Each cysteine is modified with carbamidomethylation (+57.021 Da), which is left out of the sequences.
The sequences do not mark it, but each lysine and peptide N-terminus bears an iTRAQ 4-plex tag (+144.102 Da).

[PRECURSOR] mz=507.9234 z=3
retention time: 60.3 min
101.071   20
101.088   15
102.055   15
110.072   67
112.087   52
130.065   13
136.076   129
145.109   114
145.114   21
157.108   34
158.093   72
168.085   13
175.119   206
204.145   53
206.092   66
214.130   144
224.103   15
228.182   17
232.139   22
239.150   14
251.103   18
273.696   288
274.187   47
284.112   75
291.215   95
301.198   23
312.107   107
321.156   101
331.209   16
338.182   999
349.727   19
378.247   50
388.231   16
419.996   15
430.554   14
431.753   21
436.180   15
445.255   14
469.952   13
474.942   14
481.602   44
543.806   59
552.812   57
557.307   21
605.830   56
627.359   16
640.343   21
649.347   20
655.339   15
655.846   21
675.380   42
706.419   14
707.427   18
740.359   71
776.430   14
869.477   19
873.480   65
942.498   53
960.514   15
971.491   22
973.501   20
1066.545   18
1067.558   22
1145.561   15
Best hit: S[Phospho]PTKSSLDYR
Posterior probability: 99%
Mods: phosphorylation on S1; Calculated mass: 1520.7480 Da; Error: +0.3 ppm; Explained intensity: 56%; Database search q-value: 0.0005; Protein match: RNA-binding protein 14 (Rbm14, Q8C2Q3); Location: 627-636; Taxon: Mus musculus
Peaks accounted for: imm(R-NH3) (112.087), imm(Y) (136.076), intact tag (145.109), y(1)-H2O (157.108), y(1)-NH3 (158.093), y(1) (175.119), a(1) (284.112), b(1) (312.107), y(2)-NH3 (321.156), y(2) (338.182), y(3)-NH3 (436.180), b(8)-H3PO4++ (543.806), y(8)++ (557.307), y(9)++ (605.830), y(6) (740.359)

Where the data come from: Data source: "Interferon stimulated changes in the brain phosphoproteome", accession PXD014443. The sample analysed here came from Mus musculus. Sample conditions: material: primary astrocytes; extract: singly phosphorylated peptides; fraction: 2. Cleaved with trypsin. These spectra were measured on Q Exactive.